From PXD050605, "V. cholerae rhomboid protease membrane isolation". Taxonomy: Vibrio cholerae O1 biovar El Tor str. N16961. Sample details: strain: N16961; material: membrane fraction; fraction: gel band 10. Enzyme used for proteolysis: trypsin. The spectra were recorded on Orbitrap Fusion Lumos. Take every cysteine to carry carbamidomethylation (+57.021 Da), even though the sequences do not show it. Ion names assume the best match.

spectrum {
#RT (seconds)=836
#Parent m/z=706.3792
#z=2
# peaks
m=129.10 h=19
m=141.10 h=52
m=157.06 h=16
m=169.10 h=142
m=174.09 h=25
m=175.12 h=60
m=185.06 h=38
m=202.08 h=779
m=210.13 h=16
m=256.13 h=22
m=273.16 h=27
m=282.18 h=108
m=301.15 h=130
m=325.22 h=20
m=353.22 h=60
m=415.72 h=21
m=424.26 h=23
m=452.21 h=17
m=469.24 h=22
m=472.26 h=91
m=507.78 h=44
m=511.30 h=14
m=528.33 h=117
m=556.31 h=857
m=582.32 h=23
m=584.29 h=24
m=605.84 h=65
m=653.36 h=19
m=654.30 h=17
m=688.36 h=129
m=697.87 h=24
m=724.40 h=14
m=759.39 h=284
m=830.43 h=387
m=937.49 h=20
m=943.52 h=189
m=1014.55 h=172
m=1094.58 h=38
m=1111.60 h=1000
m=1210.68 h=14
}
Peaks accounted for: 1111.60 -> y10, 556.31 -> y10²⁺, 202.08 -> b2, 830.43 -> y7, 759.39 -> y6, 943.52 -> y8, 1014.55 -> y9, 169.10 -> internal PA, 301.15 -> b3, 688.36 -> y5, 528.33 -> y4, 282.18 -> internal PAL, 472.26 -> y8²⁺, 605.84 -> y11²⁺, 175.12 -> y1, 353.22 -> internal PALA, 141.10 -> internal PA-CO, 507.78 -> y9²⁺, 1094.58 -> y10-NH3, 185.06 -> b2-NH3, 273.16 -> a3, 174.09 -> a2, 584.29 -> internal PALAAC, 697.87 -> prec-NH3²⁺, 424.26 -> internal PALAA, 582.32 -> b6, 469.24 -> b5, 415.72 -> y7²⁺, 653.36 -> b7, 452.21 -> b5-NH3, 511.30 -> y4-NH3, 724.40 -> b8, 1210.68 -> y11
First choice: SNVPALAACPQKR
Conf.: firm
Modifications: only the fixed ones; Calculated monoisotopic mass: 1410.7402 Da; Mass error: +2.6 ppm; Bond coverage: 9 of 12; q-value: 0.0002; Protein match: Small ribosomal subunit protein uS12 (rpsL, Q9KUZ9); Species: Vibrio cholerae; Neutral mass: 1410.744 Da; Residues the ladder does not order: S1-N2, P10-K12